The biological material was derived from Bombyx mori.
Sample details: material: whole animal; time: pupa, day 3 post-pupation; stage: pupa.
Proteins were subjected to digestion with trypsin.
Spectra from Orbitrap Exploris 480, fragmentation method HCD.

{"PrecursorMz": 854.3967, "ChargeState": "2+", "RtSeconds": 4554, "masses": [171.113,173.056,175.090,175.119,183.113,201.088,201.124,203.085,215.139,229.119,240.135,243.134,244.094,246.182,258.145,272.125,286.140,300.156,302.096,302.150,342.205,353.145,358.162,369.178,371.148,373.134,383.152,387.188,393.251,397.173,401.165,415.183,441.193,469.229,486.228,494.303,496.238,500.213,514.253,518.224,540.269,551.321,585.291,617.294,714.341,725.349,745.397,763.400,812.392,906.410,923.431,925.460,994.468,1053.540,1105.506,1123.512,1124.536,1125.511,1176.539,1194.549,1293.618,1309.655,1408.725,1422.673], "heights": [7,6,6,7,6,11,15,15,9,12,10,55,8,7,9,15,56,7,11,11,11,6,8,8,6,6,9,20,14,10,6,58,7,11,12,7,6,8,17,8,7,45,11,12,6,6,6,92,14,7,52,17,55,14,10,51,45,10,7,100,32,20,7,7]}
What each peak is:
ion	m/z
y2 +VK	246.18
y3 +F	393.25
y4 +T	494.30
y5 +G	551.32
y7 +PD	763.40
y8 +C(cam)	923.43
y9 +A	994.47
y10 +E	1123.51
y11 +A	1194.55
y12 +V	1293.62
y13 +E	1422.67
b2 +GD	173.06
b3 +L	286.14
b4 +E	415.18
b5 +V	514.25
b6 +A	585.29
y7-H2O	745.40
y8-NH3	906.41
y10-H2O	1105.51
y11-H2O	1176.54
b4-H2O	397.17
b5-H2O	496.24
a3	258.15
a4	387.19
int VA	171.11
int AE	201.09
int DL-CO	201.12
int LE-CO	215.14
int DL	229.12
int LE	243.13
int AEA	272.13
int EVA	300.16
int LEV	342.21
int DLE	358.16
int PDGTF	518.22
int PDGTFV	617.29
Candidate: GDLEVAEAC(cam)PDGTFVK (0.99)
Modifications: carbamidomethylation on C9; Elemental formula: C73H114N18O27S; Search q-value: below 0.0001; Protein match: Lamin Dm0 (101743323, A0A8R1WPW6); Residues: 479-494; Organism: Bombyx mori; Measured neutral mass: 1706.779 Da; Stretches of unproven order: G1-D2, P10-D11, V15-K16